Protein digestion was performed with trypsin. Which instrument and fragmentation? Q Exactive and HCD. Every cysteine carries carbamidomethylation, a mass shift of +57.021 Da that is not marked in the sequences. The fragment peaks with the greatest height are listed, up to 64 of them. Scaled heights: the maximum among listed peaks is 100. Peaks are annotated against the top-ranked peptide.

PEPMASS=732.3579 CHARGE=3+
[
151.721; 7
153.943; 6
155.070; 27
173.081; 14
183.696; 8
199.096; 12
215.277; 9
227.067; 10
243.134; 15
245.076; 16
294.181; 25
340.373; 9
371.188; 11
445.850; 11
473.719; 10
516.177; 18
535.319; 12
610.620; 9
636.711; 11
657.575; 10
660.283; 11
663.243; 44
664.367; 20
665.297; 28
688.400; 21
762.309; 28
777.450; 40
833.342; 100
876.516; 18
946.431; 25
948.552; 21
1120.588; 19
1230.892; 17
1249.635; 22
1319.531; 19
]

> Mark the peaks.
- internal ED-H2O, 227.067
- internal IE, 243.134
- internal ED, 245.076
- y2, 294.181
- b8(2+), 473.719
- y4, 535.319
- b11(2+), 660.283
- b5, 663.243
- y5, 664.367
- b6, 762.309
- y6, 777.450
- b7, 833.342
- y7, 876.516
- b8, 946.431
- y9, 1120.588
- y10, 1249.635
- b11, 1319.531

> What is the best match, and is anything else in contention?
REM[+15.9949]DDVAIEDEVLEQLFK [0.99]

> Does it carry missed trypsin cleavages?
1: after R1.

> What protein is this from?
Nibrin (NBN, O60934), residues 551 to 568.